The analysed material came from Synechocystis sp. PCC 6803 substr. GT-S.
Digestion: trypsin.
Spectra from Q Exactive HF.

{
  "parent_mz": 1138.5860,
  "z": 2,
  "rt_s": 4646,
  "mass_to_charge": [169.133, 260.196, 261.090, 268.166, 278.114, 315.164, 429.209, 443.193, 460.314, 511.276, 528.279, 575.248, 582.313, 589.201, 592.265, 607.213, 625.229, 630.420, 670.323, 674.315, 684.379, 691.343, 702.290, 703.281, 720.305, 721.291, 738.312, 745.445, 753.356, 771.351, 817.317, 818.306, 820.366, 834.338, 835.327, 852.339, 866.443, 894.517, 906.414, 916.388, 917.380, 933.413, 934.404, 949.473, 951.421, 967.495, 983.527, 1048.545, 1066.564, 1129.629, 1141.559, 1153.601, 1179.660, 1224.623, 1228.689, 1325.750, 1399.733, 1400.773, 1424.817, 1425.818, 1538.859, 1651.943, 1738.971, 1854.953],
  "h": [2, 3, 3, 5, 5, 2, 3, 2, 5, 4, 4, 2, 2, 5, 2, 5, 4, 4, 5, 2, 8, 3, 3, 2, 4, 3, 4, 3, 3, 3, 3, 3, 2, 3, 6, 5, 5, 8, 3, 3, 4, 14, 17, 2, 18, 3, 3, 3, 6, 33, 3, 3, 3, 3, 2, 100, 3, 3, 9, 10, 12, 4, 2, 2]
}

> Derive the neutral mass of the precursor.
In daltons, 2275.157, from (m/z − 1.00728) × 2.

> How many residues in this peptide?
It has 21 residues.

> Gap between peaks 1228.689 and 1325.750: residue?
Here the gap is 97.061, a match for proline (P) with its residue mass of 97.053.

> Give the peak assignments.
y2 at 260.196, b2 at 261.090, internal YN at 278.114, internal NSL at 315.164, internal NSLN at 429.209, y4 at 460.314, b5-18 at 607.213, b5 at 625.229, y6 at 630.420, b6-18 at 720.305, b6-17 at 721.291, b6 at 738.312, y7 at 745.445, b7-18 at 834.338, b7-17 at 835.327, b8-18 at 933.413, b8-17 at 934.404, b8 at 951.421, y11 at 1129.629, y12 at 1228.689, y13 at 1325.750, y14 at 1424.817, y14 M+1 at 1425.818, y15 at 1538.859, y16 at 1651.943, y17 at 1738.971

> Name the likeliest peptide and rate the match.
EMYNSLNVPVPGMVDAVTVLK [almost certain]

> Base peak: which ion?
At m/z 1325.750 the ion is y13, which denotes the last 13 residues (PVPGMVDAVTVLK), charge 1+.

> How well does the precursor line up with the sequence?
Compared with the calculated m/z (1138.5869), the error amounts to -0.8 ppm.

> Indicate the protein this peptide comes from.
Allophycocyanin subunit alpha-B (apcD, P72870), residues 114 to 134.

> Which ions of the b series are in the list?
b2, b5, b6 and b8.